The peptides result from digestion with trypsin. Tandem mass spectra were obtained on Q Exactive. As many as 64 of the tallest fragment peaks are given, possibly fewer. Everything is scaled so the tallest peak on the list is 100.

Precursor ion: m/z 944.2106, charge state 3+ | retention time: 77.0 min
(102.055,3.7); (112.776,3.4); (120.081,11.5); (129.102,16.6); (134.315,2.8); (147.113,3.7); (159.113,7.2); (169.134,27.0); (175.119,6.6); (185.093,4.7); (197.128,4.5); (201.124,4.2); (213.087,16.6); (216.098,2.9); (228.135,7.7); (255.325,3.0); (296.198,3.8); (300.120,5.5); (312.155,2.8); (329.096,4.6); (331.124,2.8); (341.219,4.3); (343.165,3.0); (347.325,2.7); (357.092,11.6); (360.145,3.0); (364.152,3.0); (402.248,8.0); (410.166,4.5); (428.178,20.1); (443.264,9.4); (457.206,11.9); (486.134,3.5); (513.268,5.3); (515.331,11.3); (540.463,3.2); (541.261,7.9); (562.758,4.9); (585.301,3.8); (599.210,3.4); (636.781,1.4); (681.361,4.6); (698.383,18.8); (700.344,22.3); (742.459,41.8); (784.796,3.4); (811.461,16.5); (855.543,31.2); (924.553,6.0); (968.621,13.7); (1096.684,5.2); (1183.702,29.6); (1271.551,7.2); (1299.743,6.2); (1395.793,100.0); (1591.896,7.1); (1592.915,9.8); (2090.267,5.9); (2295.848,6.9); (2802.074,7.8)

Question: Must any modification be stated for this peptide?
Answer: No, none.

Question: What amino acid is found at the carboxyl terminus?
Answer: Arginine (R).

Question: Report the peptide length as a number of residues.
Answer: Length: 25 residues.

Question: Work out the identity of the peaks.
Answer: 175.119 is y1 +R, 402.248 is y3 +NL, 515.331 is y4 +L, 742.459 is y6 +NI, 855.543 is y7 +I, 968.621 is y8 +L, 1096.684 is y9 +Q, 1183.702 is y10 +S, 1395.793 is y12 +PD, 585.301 is b5, 698.383 is b6 +I, 811.461 is b7 +I, 924.553 is b8 +I, 681.361 is b6-NH3, 169.134 is internal-PV-CO, 185.093 is internal-PD-CO, 197.128 is internal-PV, 201.124 is internal-IS, 213.087 is internal-PD, 216.098 is internal-SQ, 228.135 is internal-NI, 300.120 is internal-PDS, 312.155 is internal-VPD, 331.124 is internal-DSQ, 341.219 is internal-NII, 428.178 is internal-PDSQ, 457.206 is internal-NDNI, 541.261 is internal-PDSQL, 102.055 is imm E

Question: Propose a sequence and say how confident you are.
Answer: LKNDNIIISVEPVPDSQLINILNLR
Match probability: 98%

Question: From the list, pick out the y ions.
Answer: y1, y3, y4, y6, y7, y8, y9, y10 and y12.